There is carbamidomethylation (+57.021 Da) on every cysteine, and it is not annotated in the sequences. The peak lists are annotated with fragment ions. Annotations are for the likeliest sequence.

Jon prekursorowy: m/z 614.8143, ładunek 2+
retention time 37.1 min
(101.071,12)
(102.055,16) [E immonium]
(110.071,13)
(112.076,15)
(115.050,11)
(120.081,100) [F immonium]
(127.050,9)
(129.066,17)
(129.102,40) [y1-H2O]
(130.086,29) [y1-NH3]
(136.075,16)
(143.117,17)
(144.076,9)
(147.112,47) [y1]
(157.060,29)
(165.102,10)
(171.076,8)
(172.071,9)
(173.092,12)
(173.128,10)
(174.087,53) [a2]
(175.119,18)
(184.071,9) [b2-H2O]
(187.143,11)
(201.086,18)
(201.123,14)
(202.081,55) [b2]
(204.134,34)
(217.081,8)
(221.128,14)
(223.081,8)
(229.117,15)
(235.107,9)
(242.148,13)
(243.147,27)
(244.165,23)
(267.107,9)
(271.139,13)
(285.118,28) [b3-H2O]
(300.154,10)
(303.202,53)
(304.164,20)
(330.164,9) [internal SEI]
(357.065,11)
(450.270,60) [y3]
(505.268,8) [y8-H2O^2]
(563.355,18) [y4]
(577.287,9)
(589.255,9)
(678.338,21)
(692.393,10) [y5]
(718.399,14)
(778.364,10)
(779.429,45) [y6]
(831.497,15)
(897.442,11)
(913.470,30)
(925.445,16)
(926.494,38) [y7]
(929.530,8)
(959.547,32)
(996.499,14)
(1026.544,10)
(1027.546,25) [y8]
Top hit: NSTFSEIFRK
Reliability: fairly high, 90%
Molecular formula: C55H85N15O17; Calculated mass: 1227.6248 Da; Precursor error: -8.7 ppm; Share of listed intensity explained: 45%; Order not shown by the fragments: N1-S2, F8-R9

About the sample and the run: The sample was obtained from Homo sapiens. Sample conditions: run type: fraction series; strain: HCCLM3; material: cells; health: hepatocellular carcinoma; method: Q Exactive, data-dependent LC-MS/MS. Fragmentation mode: HCD.